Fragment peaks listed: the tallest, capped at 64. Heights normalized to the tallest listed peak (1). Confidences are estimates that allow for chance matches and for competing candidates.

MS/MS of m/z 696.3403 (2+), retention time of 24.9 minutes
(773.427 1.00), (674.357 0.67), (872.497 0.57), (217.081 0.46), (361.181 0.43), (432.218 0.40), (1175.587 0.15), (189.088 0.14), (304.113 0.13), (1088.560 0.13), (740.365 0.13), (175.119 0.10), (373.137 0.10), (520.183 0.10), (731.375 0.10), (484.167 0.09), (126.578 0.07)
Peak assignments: 175.119 [y1], 361.181 [y3], 432.218 [y4], 674.357 [y5], 773.427 [y6], 872.497 [y7], 1088.560 [y9], 1175.587 [y10], 217.081 [b2], 304.113 [b3], 520.183 [b5], 373.137 [b4-H2O], 189.088 [a2]
Best hit: TDSSEVVK(gg)AGER
Probability: 99%
Molecular formula: C55H94N18O24
Explained intensity: 92%
Bonds covered: 8 of 11
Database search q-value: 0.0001
Stretches of unproven order: T1-D2, S4-E5, G10-E11

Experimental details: The sample was prepared from Mus musculus. Sample conditions: material: macrophages; treatment: lipopolysaccharide; extract: K-ε-GG ubiquitin remnant peptide enrichment. Proteins were cut into peptides with trypsin. For these measurements the instrument was Q Exactive and fragmentation was done by HCD.